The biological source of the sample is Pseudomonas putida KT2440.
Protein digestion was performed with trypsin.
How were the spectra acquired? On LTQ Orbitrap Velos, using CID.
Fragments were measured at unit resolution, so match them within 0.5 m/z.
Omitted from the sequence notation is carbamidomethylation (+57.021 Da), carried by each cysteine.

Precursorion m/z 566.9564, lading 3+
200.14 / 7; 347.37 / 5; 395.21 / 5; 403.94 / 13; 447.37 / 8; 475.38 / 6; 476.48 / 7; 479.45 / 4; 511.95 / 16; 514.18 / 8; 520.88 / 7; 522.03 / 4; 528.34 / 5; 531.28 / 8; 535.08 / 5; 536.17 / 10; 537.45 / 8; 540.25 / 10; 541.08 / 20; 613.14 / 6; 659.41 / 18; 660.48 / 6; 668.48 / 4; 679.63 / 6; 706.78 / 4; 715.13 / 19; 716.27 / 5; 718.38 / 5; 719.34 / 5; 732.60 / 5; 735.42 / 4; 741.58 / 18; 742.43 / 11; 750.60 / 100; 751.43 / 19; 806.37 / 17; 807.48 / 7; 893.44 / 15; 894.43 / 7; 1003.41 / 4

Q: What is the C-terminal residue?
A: K = lysine.

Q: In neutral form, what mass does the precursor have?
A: 1697.847 Da, obtained as 3 × (m/z − 1.00728).

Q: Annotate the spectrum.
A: 347.37 (y3); 475.38 (y4); 659.41 (y6); 679.63 (y12 2+); 715.13 (y13 2+); 750.60 (y14 2+); 200.14 (b2); 735.42 (b7); 520.88 (b10 2+); 528.34 (y5-H2O); 741.58 (y14-H2O 2+); 718.38 (b7-NH3); 511.95 (b10-H2O 2+); 403.94 (b8 2+ or y7 2+); 447.37 (y8 2+ or b9 2+); 806.37 (b8 or y7); 893.44 (y8 or b9); 660.48 (y6 13C)

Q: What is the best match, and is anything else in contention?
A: AQAAHQQASM[Oxidation]LAQSLK (prob. 0.99)